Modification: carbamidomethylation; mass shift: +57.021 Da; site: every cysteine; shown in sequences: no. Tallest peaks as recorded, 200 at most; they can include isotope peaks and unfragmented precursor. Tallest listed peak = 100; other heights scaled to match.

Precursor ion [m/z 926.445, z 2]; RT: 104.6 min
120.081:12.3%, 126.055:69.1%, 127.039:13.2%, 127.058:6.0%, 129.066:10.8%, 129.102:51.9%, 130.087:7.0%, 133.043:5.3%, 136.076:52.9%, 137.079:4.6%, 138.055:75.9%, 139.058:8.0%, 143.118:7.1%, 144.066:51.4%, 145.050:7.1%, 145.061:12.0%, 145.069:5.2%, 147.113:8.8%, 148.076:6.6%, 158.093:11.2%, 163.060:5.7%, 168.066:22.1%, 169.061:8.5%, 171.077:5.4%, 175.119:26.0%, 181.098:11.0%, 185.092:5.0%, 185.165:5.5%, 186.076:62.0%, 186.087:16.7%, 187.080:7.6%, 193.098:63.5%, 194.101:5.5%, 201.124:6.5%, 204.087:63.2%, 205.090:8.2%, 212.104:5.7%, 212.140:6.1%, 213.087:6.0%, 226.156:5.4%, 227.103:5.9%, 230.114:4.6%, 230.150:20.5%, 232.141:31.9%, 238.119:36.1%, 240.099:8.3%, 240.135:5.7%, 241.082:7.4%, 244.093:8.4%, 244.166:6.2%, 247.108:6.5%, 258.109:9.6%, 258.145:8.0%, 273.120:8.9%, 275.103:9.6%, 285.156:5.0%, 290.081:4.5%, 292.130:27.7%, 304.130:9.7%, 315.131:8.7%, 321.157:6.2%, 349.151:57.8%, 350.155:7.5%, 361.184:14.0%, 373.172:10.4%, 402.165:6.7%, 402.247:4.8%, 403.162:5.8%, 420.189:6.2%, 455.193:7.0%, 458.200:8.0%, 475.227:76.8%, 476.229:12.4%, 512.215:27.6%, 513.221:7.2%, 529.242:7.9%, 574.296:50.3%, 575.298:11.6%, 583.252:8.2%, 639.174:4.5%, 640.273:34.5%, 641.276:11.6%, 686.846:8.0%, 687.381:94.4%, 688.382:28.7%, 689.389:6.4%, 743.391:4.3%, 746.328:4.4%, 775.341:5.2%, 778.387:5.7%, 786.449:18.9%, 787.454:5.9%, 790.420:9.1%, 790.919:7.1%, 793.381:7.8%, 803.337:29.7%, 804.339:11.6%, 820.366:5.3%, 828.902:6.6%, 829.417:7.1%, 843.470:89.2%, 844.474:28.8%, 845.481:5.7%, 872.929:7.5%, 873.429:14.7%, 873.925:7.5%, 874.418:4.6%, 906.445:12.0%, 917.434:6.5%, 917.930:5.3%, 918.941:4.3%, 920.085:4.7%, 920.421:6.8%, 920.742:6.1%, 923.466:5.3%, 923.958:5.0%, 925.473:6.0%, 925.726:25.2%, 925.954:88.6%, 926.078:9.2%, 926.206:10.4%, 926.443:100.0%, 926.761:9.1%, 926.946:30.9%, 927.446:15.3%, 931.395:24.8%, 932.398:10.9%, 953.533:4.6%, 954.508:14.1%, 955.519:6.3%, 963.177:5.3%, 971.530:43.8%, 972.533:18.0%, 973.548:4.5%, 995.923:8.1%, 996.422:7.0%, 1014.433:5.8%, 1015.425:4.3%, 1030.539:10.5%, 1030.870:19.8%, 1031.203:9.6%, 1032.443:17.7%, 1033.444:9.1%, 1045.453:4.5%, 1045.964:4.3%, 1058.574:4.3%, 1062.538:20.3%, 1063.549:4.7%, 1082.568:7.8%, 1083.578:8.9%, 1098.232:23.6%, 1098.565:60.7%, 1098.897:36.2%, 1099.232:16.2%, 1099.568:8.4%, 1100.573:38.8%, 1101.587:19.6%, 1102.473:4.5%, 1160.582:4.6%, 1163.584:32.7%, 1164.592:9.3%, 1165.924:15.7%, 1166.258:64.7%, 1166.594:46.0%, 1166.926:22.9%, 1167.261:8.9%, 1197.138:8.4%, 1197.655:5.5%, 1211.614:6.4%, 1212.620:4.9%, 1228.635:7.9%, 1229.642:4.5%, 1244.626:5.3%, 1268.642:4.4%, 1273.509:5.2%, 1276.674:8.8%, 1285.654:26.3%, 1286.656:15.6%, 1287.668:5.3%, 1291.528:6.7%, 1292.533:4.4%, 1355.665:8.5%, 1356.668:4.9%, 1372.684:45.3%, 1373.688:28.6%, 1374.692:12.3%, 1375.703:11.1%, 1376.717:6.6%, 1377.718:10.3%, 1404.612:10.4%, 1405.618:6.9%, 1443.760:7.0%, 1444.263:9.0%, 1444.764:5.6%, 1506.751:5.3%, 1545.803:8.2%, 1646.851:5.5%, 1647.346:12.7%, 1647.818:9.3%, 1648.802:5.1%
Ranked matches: {"GQCETITGVQNFDVQR": "90%"}
Modified residues: only the fixed ones | Chemical formula: C76H122N24O28S | Intensity explained: 11% | Bond coverage: 10 of 15 | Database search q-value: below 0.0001
Assignments:
120.08 imm(F)
133.04 imm(C(cam))
158.09 a(2)+
169.06 b(2)-NH3+
175.12 y(1)+
186.09 b(2)+
402.25 y(3)+
778.39 y(6)+
906.45 y(7)+
917.43 precursor-H2O++
917.93 precursor-H2O++ isotope
926.44 precursor++
926.95 precursor++ isotope
927.45 precursor++ 2nd isotope
1062.54 y(9)+
1063.55 y(9)+ isotope
1163.58 y(10)+
1164.59 y(10)+ isotope
1276.67 y(11)+
1377.72 y(12)+
1506.75 y(13)+

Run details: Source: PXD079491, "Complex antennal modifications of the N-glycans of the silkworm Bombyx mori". The origin of the sample is Bombyx mori. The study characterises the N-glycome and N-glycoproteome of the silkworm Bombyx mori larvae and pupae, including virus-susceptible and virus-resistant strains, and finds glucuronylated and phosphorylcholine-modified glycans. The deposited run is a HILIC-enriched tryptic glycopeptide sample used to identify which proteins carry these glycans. Proteolytic enzyme: trypsin. Tandem mass spectra were obtained on Q Exactive HF by means of HCD fragmentation.